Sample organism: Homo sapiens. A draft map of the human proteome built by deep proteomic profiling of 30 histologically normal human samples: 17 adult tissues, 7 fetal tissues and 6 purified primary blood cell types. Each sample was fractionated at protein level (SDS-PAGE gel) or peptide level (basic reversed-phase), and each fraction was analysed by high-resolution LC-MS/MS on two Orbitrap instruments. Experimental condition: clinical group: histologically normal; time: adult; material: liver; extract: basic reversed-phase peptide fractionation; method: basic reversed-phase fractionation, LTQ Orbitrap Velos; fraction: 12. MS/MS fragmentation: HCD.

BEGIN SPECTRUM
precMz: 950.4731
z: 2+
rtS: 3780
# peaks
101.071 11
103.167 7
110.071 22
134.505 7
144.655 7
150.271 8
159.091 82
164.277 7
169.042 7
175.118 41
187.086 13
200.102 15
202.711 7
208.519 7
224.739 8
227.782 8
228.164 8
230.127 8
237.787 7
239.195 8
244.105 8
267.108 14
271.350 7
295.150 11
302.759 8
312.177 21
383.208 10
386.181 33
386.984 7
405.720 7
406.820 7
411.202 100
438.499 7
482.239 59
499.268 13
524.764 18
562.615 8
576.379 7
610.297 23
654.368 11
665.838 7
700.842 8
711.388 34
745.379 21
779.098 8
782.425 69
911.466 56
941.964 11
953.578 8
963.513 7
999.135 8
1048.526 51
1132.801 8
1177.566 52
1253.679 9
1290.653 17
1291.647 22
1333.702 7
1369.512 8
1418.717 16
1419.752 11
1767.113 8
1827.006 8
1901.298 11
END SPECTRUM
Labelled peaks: 411.202 is b3 | 159.091 is immonium W | 782.425 is y7 | 482.239 is b4 | 911.466 is y8 | 1177.566 is y10 | 1048.526 is y9 | 175.118 is y1 | 711.388 is y6 | 386.181 is int. WAQ | 610.297 is b5 | 1291.647 is y11 isotope | 110.071 is immonium H | 745.379 is y13++ | 312.177 is y2 | 524.764 is y9++ | 1290.653 is y11 | 1418.717 is y12 | 200.102 is int. AQ | 267.108 is int. EH | 499.268 is int. IWAQ | 295.150 is y2-NH3 | 101.071 is immonium Q | 654.368 is y5 | 941.964 is prec-NH3++ | 383.208 is a3
Proposed sequence: [Gln->pyro-Glu]-QIWAQLEHEAGTQLHR
Conf.: almost certain, 99%
Mods: cyclisation to pyroglutamate on the N-terminus | Elemental formula: C84H126N26O25 | Cleavages seen: 11 of 15 | Protein: Peroxisomal sarcosine oxidase (PIPOX, Q9P0Z9) | Protein positions: 73-88 | Protein's organism: Homo sapiens | Measured neutral mass: 1898.932 Da | Order not fixed by the main ion series: Q1-W3, T12-L14